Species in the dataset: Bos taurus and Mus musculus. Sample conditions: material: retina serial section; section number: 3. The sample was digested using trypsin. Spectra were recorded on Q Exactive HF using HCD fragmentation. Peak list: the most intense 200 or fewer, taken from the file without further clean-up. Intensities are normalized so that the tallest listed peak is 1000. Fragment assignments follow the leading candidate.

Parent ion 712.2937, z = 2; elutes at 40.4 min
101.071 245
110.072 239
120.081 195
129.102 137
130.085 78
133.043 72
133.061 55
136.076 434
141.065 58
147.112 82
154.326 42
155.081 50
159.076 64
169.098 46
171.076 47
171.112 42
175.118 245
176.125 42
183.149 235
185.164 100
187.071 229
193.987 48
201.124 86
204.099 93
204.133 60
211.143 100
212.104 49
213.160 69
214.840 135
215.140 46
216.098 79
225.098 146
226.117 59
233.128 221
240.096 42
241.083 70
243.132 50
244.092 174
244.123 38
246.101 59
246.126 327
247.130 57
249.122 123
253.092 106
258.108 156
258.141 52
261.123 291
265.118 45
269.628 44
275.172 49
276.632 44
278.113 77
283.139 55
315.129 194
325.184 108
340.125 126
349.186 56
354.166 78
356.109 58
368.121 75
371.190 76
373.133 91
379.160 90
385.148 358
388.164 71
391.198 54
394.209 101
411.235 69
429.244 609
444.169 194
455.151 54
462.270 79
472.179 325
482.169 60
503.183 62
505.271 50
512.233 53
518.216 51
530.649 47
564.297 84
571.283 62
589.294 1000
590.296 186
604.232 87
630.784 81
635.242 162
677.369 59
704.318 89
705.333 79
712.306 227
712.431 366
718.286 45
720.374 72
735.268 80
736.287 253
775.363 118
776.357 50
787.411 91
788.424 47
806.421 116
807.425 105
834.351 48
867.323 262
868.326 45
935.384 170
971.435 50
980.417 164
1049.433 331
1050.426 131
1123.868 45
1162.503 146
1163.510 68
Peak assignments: immonium Y at 136.08; y3 at 385.15; y4 at 472.18; y7 at 867.32; y6 at 736.29; immonium Q at 101.07; immonium H at 110.07; b2 at 187.07; b4 at 444.17; b3 at 315.13; b8-NH3 at 935.38; y8 at 980.42; y5 at 635.24; int. SHD at 340.13; int. DQE at 373.13; int. QEL at 371.19; y3-NH3 at 368.12; a2 at 159.08; y1 at 133.06; y4-NH3 at 455.15; y7 isotope at 868.33; y6-H2O at 718.29
Possible identities:
1) ADQELMTYSHDN (99%)
Modified residues: none; Calculated monoisotopic mass: 1422.5722 Da; Error: +0.5 ppm; Intensity explained: 28%; Backbone bonds with an ion: 9 of 11; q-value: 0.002; Order not shown by the fragments: A1-D2, H10-D11